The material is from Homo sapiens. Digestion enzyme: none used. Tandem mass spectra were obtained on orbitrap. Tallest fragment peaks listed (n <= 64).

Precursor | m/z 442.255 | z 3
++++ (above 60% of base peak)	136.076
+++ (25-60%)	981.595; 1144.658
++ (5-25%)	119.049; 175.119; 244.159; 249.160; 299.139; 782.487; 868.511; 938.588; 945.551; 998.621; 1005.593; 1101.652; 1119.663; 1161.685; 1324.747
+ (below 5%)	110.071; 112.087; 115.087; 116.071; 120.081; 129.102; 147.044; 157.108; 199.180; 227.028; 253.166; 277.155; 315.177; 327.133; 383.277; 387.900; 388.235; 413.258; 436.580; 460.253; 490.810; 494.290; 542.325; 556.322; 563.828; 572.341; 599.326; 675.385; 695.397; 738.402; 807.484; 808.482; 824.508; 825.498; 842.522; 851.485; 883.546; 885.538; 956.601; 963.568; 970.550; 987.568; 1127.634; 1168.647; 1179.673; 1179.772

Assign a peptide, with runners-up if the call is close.
1) YYLLREGVRR [99%]

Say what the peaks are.
112.087 immonium R-NH3
136.076 immonium Y
157.108 y1-H2O
175.119 y1
244.159 y4^2
249.160 int. YL-CO
277.155 int. YL
299.139 a2
327.133 b2
383.277 int. LLR
387.900 y9^3
388.235 y9^3+i
413.258 y3-NH3
436.580 prec-NH3^3
490.810 y8-H2O^2
572.341 y9-H2O^2
599.326 y5-NH3
868.511 y7-NH3
885.538 y7
981.595 y8-NH3
998.621 y8
1144.658 y9-NH3
1161.685 y9
1324.747 prec